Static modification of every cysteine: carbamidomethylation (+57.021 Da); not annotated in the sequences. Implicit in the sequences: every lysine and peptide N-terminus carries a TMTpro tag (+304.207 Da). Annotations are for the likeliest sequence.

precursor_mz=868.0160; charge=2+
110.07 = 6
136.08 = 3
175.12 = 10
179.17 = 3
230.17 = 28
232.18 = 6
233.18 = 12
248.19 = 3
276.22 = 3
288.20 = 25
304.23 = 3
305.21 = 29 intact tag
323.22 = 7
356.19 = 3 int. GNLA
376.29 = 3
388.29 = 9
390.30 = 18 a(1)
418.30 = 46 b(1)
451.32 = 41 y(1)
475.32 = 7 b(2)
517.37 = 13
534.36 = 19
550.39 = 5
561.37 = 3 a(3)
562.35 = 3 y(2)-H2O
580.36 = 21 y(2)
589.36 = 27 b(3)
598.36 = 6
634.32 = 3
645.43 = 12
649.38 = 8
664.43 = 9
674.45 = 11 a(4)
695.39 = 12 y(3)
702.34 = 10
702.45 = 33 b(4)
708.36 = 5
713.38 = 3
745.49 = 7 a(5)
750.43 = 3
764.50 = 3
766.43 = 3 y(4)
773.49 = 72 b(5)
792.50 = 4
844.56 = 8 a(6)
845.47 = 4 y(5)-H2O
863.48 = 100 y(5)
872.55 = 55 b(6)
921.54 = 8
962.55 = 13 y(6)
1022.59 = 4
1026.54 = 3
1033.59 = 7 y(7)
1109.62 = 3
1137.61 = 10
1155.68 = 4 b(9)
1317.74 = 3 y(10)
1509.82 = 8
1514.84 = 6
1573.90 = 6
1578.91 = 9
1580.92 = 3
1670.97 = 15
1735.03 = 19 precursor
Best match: LGNLAVPADEK, probability 99%
PTMs: only the fixed ones
Molecular formula: C65[13C]14H133N15[15N]4O23
Theoretical neutral mass: 1734.0173 Da
Explained intensity: 65%
Bond coverage: 10 of 10
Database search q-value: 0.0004
Organism: Homo sapiens
Precursor neutral mass: 1734.017 Da

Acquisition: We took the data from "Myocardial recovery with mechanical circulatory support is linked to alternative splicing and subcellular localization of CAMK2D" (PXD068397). organism=Homo sapiens. The study seeks molecular signatures of myocardial recovery (reverse remodeling) after left ventricular assist device support in heart failure. Paired pre- and post-LVAD myocardial samples from responders and non-responders, plus non-failing control hearts, were profiled by RNA-seq and TMT proteomics and phosphoproteomics, with follow-up in rodent cardiomyocytes and engineered heart tissues. The peptides come from proteins digested with trypsin. Recorded on Q Exactive HF-X. Note that fragments of known charge are reported as if singly charged.